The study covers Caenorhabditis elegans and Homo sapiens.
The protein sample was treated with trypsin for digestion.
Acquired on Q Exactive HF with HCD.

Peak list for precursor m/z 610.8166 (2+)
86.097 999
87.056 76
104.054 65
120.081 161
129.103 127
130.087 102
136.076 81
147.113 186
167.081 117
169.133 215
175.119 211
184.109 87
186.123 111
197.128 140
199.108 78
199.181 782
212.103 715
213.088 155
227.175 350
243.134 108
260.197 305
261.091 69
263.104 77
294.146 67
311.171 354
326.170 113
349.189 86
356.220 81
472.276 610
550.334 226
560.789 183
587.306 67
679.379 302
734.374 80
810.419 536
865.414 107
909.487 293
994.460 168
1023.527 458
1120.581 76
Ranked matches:
1. ILEMFDPDLK (prob. 99%)
Mods: none | Elemental formula: C56H89N11O17S | Mass error: +2.3 ppm | Explained intensity: 52% | Bonds covered: 7 of 9 | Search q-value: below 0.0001 | Source protein: CUB_2 domain-containing protein (CELE_Y46D2A.2, Q9N4X1) | Protein positions: 198-207 | Measured neutral mass: 1219.619 Da | Order not shown by the fragments: P7-D8
Peak labels: 86.097 is imm(L/I) | 199.181 is a2 | 472.276 is y4 | 227.175 is b2 | 260.197 is y2 | 147.113 is y1 | 994.460 is y8 | 120.081 is imm(F) | 213.088 is int DP | 129.103 is y1-H2O | 326.170 is int PDL | 243.134 is int LE | 865.414 is y7 | 130.087 is y1-NH3 | 356.220 is b3 | 734.374 is y6 | 263.104 is int FD | 261.091 is int EM | 587.306 is y5 | 104.054 is imm(M)
Likely interfering peptide: VPNVMEYVIR/2 at m/z 610.33, with 175.119 is y1 | 197.128 is b2 | 311.171 is b3 | 550.334 is y4 | 679.379 is y5 | 810.419 is y6 | 909.487 is y7 | 1023.527 is y8 | 1120.581 is y9